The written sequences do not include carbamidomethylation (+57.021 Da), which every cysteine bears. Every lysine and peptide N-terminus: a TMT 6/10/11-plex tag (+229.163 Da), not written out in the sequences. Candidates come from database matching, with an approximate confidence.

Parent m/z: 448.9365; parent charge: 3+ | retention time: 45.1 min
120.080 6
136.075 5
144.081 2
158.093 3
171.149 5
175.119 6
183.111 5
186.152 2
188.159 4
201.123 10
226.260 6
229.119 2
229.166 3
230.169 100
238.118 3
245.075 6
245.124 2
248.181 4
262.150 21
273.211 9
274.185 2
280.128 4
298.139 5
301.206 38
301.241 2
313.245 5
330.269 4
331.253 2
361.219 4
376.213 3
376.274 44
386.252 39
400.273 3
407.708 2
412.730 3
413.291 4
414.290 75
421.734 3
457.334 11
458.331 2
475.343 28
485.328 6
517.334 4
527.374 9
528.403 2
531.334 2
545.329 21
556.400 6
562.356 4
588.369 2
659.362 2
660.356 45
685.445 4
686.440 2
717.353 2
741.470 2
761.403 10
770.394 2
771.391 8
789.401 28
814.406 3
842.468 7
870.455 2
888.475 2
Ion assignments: -
Sequence: no confident match
Measured neutral mass: 1343.788 Da

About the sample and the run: The specimen is from Homo sapiens. The sample: strain: SaOS-2; material: osteosarcoma cells; tmt mix: MST4 overexpression and empty vector control, three replicates each. Enzyme: trypsin. Fragmentation by HCD; spectra measured on Orbitrap Fusion.